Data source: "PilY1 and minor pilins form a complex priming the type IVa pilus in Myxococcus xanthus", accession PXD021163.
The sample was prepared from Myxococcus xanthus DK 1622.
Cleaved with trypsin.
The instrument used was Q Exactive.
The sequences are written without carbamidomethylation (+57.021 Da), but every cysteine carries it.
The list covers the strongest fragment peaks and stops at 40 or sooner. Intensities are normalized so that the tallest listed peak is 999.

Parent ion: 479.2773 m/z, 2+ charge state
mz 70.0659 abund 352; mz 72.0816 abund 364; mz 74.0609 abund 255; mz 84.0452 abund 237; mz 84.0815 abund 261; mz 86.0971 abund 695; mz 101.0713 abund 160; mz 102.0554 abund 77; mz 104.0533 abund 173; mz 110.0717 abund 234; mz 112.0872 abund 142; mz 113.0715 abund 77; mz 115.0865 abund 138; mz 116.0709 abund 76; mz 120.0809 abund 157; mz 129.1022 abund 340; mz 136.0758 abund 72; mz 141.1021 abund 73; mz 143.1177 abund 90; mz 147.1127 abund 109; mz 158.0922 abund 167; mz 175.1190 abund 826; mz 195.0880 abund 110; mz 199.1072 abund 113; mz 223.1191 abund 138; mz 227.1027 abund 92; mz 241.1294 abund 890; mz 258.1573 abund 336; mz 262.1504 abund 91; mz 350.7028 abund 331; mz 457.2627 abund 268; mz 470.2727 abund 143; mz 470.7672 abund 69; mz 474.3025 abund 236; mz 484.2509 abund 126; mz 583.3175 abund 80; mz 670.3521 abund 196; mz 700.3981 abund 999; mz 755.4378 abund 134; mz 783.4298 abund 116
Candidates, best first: {"TRPEVSIR": "99%"}
Molecular formula: C40H72N14O13; Monoisotopic mass: 956.5403 Da; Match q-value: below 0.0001; Neutral mass: 956.540 Da; Order taken from the database: T1-R2, P3-E4
Fragment matches: 70.0659 = immonium P, 72.0816 = immonium V, 74.0609 = a1+, 84.0452 = immonium E-H2O, 86.0971 = immonium L/I, 102.0554 = immonium E, 112.0872 = immonium R-NH3, 158.0922 = y1-NH3+, 175.1190 = y1+, 199.1072 = int PE-CO, 227.1027 = int PE, 241.1294 = b2-NH3+, 258.1573 = b2+, 350.7028 = y6++, 470.2727 = precursor-H2O++, 470.7672 = precursor-NH3++, 474.3025 = y4+, 484.2509 = b4+, 583.3175 = b5+, 670.3521 = b6+, 700.3981 = y6+, 755.4378 = a7+, 783.4298 = b7+